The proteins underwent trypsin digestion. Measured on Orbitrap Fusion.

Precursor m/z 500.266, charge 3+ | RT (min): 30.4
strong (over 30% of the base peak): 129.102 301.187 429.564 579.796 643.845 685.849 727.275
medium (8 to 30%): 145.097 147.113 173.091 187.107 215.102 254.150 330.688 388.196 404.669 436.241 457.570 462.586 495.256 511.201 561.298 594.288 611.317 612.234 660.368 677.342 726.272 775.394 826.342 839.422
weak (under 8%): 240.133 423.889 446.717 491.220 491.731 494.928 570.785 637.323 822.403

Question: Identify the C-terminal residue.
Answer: Lysine [K].

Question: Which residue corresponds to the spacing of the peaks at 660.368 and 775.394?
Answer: Delta = 115.026; match: aspartate (D) (residue mass 115.027).

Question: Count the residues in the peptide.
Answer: The peptide has 14 residues.

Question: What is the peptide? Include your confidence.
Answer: KPAAENIDVDKNGK (prob. 99%)

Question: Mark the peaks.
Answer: 129.102 (y1-H2O), 147.113 (y1), 187.107 (y2-NH3), 240.133 (b5-H2O++), 330.688 (y6++), 457.570 (y13+++), 561.298 (y5), 594.288 (b6-NH3), 611.317 (b6), 637.323 (y12++), 660.368 (y6), 677.342 (y13-NH3++), 685.849 (y13++), 775.394 (y7), 822.403 (b8-NH3), 839.422 (b8)